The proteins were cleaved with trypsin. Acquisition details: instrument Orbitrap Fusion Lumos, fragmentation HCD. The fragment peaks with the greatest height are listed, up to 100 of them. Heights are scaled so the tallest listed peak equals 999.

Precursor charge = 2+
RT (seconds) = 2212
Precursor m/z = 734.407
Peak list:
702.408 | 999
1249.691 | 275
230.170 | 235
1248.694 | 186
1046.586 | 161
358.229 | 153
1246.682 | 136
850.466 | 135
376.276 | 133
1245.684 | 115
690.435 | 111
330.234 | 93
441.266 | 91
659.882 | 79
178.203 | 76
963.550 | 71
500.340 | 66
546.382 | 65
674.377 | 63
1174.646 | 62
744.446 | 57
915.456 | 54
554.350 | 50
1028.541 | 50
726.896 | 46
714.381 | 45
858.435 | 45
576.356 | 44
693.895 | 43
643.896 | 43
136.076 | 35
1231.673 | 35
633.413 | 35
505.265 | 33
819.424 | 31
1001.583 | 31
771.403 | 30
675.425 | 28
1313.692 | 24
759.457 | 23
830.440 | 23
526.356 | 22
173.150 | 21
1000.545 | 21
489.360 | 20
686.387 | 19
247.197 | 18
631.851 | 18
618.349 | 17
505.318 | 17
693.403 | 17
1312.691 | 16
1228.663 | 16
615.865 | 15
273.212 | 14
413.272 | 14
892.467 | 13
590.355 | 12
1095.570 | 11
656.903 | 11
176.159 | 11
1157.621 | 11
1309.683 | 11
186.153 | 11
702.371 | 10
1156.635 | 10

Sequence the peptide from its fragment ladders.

Precursor m/z 734.407 at 2+ works out to 1466.799 Da neutral mass.

Here is the y series, read from the C-terminus and starting from water plus a proton (19.018):
y1 376.276: +357.258 = K(+229.16)
y2 489.360: +113.084 = L/I
y3 546.382: +57.022 = G
y4 633.413: +87.031 = S
y5 690.435: +57.022 = G
y6 850.466: +160.031 = C(+57.02)
y7 963.550: +113.084 = L/I
How far from the last y ion to MH+? 504.26 = possibly M(+15.99) + Q, after taking off the terminal +229.16

For the b series, read from the N-terminus and start from a proton (1.007):
b1 358.229: +357.222 = Q with the terminal +229.16
b2 505.265: +147.036 = M(+15.99)
b3 618.349: +113.084 = L/I

Matched to (tmt)-QM(ox)IC(cam)GSGLK(tmt), 1466.799 Da calc. Caveat: nothing in these steps tells L from I.

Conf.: very strong
Assignments: 230.17: tag ion | 330.23: a1+ | 358.23: b1+ | 376.28: y1+ | 441.27: b2-CH4SO+ | 489.36: y2+ | 505.27: b2+ | 546.38: y3+ | 554.35: b3-CH4SO+ | 590.36: a3+ | 618.35: b3+ | 633.41: y4+ | 690.44: y5+ | 702.41: parent-CH4SO++ | 714.38: b4-CH4SO+ | 771.40: b5-CH4SO+ | 850.47: y6+ | 858.44: b6-CH4SO+ | 915.46: b7-CH4SO+ | 963.55: y7+ | 1028.54: b8-CH4SO+ | 1046.59: y8-CH4SO+